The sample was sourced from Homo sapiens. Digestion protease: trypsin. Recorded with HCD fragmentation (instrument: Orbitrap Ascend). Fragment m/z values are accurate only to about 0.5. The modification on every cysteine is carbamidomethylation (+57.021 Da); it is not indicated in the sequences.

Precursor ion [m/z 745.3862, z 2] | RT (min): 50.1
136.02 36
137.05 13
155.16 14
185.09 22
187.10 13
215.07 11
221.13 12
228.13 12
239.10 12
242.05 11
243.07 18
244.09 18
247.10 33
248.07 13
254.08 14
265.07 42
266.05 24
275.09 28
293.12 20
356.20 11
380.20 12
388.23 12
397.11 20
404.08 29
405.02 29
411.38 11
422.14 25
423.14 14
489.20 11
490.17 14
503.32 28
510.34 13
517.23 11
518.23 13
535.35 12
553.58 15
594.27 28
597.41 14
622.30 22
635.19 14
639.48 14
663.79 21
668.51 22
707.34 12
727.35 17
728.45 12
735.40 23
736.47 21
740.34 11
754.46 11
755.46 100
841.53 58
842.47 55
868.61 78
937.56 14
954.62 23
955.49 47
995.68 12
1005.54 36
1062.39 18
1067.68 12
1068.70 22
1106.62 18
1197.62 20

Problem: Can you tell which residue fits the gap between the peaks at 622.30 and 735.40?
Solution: The gap amounts to 113.10; the matching residue is leucine or isoleucine (L/I) at residue mass 113.08.

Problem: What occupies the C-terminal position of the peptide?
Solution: R = arginine.

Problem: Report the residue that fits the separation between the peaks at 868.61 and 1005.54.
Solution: A difference of 136.93 is observed; it matches histidine (H), residue mass 137.06.

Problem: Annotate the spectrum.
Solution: 185.09 is y1, 221.13 is b2, 356.20 is a3, 411.38 is y3, 503.32 is y9++, 594.27 is a5, 597.41 is y5, 622.30 is b5, 668.51 is y6, 735.40 is b6, 755.46 is y7, 868.61 is y8, 1005.54 is y9, 1106.62 is y10

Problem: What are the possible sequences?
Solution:
* YGYTHLSAGELLR(+10) (confidence 0.99)

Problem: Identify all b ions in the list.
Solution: b2, b5 and b6.